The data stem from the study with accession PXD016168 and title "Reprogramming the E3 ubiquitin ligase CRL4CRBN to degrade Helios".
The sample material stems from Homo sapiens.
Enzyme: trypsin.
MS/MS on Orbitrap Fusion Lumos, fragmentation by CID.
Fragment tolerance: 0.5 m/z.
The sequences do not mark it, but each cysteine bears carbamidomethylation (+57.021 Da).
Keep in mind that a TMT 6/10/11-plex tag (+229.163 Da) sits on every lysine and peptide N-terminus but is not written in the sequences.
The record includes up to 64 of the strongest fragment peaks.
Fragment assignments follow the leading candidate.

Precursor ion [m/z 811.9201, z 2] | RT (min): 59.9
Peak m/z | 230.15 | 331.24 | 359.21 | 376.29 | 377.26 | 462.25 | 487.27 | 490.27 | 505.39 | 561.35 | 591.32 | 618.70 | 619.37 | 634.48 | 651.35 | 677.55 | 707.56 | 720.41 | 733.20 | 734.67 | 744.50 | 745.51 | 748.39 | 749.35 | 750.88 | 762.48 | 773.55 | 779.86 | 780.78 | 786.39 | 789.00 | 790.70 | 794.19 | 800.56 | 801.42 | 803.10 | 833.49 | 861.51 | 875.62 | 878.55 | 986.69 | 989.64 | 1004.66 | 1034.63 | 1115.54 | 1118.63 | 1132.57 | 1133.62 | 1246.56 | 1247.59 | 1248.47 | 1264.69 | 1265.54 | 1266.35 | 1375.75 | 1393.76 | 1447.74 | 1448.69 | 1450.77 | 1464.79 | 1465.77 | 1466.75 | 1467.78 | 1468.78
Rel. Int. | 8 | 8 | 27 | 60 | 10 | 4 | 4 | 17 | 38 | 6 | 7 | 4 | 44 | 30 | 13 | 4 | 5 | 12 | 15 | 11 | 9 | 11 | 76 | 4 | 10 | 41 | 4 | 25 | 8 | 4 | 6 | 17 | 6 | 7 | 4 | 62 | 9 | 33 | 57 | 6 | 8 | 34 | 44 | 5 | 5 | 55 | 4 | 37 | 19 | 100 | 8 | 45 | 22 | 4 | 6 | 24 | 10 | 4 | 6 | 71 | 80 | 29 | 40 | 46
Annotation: 331.24 = a1, 359.21 = b1, 376.29 = y1, 377.26 = y1 iso1, 462.25 = a2, 490.27 = b2, 505.39 = y2, 591.32 = a3, 619.37 = b3, 634.48 = y3, 720.41 = a4, 744.50 = y4-18, 745.51 = y4-17, 748.39 = b4, 749.35 = b4 iso1, 762.48 = y4, 803.10 = precursor-18^2, 833.49 = a5, 861.51 = b5, 875.62 = y5, 986.69 = y6-18, 989.64 = b6, 1004.66 = y6, 1115.54 = y7-18, 1118.63 = b7, 1133.62 = y7, 1247.59 = b8, 1248.47 = b8 iso1, 1264.69 = y8, 1265.54 = y8 iso1
Candidates, best first:
1. EMEELQEEK - confident, 99%
Mods: only the fixed ones
Theoretical neutral mass: 1621.8275 Da
Matched intensity: 64%
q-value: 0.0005
Organism: Homo sapiens
Neutral mass: 1621.826 Da
Residues the ladder does not order: none